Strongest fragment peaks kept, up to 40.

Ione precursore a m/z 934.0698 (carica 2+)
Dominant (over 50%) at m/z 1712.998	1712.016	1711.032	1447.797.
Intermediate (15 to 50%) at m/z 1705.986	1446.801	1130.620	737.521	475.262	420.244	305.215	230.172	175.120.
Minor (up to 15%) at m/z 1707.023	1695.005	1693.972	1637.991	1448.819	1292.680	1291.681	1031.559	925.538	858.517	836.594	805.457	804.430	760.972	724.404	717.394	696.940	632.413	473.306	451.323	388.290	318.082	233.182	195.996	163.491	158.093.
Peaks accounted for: 175.120 = y1, 475.262 = y4, 717.394 = y6, 804.430 = y7, 1031.559 = y9, 1130.620 = y10, 737.521 = b1, 836.594 = b2, 632.413 = b6++, 696.940 = b7++, 760.972 = b8++, 158.093 = y1-NH3, 925.538 = precursor-NH3++, 305.215 = intact tag
Ranking: {"(tmtpro)-K(tmtpro)VVQSLEQTAR": 0.99}
Modifications: a TMTpro tag on the N-terminus and a TMTpro tag on K1 | Chemical formula: C69[13C]14H145N19[15N]4O24 | Calculated mass: 1866.1184 Da | Matched intensity: 24% | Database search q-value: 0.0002 | Precursor neutral mass: 1866.125 Da

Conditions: The sample is from Mus musculus. Chronic restraint stress was used to model depression in mice, and proteins of the medial prefrontal cortex were compared between stressed and control mice by TMT-labelled quantitative proteomics. Differential proteins were analysed for functional enrichment, pointing to synaptic function, autophagy and Wnt2b/beta-catenin signalling. Sample details: material: medial prefrontal cortex. The proteins were cleaved with trypsin. Measured on Orbitrap Fusion Lumos.